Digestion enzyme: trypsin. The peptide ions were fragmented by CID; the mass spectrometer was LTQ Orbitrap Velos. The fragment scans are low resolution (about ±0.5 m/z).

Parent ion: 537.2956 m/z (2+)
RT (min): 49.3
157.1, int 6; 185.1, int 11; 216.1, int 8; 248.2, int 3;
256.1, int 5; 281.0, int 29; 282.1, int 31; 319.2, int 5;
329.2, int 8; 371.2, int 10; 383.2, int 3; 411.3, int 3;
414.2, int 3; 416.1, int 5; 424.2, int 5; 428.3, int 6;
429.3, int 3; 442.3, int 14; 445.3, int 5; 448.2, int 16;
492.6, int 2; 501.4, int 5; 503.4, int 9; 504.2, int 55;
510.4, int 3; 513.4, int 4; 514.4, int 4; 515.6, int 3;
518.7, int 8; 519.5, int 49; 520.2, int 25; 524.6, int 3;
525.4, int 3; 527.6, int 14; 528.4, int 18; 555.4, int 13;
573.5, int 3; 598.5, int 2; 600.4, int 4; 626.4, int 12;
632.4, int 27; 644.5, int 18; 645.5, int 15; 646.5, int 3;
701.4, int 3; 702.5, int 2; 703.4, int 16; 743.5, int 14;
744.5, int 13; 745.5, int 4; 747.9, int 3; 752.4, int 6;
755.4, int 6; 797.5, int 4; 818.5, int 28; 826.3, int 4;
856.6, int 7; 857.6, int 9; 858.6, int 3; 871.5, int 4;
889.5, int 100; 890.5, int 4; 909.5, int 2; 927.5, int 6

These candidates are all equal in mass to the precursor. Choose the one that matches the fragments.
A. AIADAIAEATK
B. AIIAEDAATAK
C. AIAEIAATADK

A - AIADAIAEATK. The b and y ions that match come to 19 for A, 8 for B and 7 for C.

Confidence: almost certain, 99%
Interpreted peaks:
185.1 b2
248.2 y2
256.1 b3
319.2 y3
371.2 b4
414.2 a5
424.2 b5-H2O
442.3 b5
445.3 y9²⁺
448.2 y4
519.5 y5
528.4 parent-H2O²⁺
555.4 b6
626.4 b7
632.4 y6
703.4 y7
755.4 b8
818.5 y8
871.5 y9-H2O
889.5 y9
890.5 y9 iso1
909.5 b10-H2O
927.5 b10